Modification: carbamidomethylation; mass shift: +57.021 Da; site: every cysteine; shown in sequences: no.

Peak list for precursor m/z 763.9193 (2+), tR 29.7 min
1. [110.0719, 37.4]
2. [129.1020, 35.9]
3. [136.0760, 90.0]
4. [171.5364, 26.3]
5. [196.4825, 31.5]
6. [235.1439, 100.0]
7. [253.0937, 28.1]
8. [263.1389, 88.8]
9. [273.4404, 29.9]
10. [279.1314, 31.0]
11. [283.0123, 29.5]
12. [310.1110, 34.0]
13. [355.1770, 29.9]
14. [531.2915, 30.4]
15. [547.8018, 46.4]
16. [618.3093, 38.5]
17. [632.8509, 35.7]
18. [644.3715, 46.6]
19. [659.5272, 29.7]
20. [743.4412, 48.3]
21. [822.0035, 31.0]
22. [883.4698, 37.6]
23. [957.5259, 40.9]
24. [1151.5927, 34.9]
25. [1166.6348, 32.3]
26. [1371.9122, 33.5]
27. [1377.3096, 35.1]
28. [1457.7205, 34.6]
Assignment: VYIGHDVVIGNNVK
Certainty: strong, 90%
Formula: C69H111N19O20
Calculated monoisotopic mass: 1525.8253 Da
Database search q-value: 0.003
Cleavage: one end was not made by the enzyme
Residues whose order the peaks leave open: V1-Y2, I3-G4, D6-V7, G10-K14
Fragment matches: y5+ 531.2915 | y6+ 644.3715 | y7+ 743.4412 | y9+ 957.5259 | y10++ 547.8018 | y12++ 632.8509 | b2+ 263.1389 | b8+ 883.4698 | y1-H2O+ 129.1020 | a2+ 235.1439 | internal HD 253.0937 | H immonium 110.0719 | Y immonium 136.0760

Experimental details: Proteolysis was carried out with trypsin. Precursors were fragmented using HCD; instrument: Q Exactive HF.